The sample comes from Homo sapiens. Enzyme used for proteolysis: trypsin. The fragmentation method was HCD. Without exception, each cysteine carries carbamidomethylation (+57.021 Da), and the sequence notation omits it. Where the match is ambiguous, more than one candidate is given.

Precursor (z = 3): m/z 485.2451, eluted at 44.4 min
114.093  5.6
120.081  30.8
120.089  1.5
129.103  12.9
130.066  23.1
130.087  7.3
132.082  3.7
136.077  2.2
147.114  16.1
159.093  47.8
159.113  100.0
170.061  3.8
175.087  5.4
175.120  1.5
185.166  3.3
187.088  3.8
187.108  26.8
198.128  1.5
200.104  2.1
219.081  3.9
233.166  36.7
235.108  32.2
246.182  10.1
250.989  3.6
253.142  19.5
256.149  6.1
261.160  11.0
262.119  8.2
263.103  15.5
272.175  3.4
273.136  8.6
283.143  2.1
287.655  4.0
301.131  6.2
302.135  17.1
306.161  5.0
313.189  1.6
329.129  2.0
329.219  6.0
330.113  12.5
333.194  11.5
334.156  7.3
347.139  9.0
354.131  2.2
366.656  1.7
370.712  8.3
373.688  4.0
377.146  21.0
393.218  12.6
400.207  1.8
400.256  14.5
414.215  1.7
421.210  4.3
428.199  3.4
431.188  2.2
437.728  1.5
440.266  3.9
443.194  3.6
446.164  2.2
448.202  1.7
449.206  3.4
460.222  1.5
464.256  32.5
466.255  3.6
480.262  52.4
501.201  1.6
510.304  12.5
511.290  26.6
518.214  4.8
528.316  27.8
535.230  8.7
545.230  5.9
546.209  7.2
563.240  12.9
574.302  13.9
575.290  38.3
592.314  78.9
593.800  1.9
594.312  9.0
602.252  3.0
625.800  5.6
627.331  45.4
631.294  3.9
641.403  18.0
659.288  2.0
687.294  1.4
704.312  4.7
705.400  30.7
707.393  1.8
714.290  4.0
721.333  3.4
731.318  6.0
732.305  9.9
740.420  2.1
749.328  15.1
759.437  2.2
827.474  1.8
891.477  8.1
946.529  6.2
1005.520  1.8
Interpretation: SVDFNWLQAM[Oxidation]VK (confident)
Mods: oxidation on M10
Monoisotopic mass: 1452.7071 Da
Backbone bonds with an ion: 10 of 11
Protein match: Lactosylceramide alpha-2,3-sialyltransferase (ST3GAL5, Q9UNP4)
Protein positions: 268-279
Order taken from the database: S1-V2
Fragment assignments:
ion	m/z
a2	159.113
y5	592.314
immonium W	159.093
y5-NH3	575.290
y4	464.256
internal DF-CO	235.108
immonium F	120.081
y6	705.400
y5-CH4SO	528.316
b2	187.108
internal DFN	377.146
y6-CH4SO	641.403
b3	302.135
y1	147.114
internal DF	263.103
b6	749.328
y4-CH4SO	400.256
y1-H2O	129.103
y3	393.218
y2	246.182
b6-NH3	732.305
internal QAM[Oxidation]	347.139
internal NW-CO	273.136
internal FN	262.119
y7	891.477
y1-NH3	130.087
internal NW	301.131
b6-H2O	731.318
y3-CH4SO	329.219
y10-NH3++	625.800
a4	421.210
internal AM[Oxidation]	219.081
b4	449.206
a6	721.333
internal QA	200.104
y8	1005.520
y7-CH4SO	827.474
internal NWL	414.215
internal FNW	448.202
internal LQA	313.189
internal LQAM[Oxidation]	460.222
y7-NH3++	437.728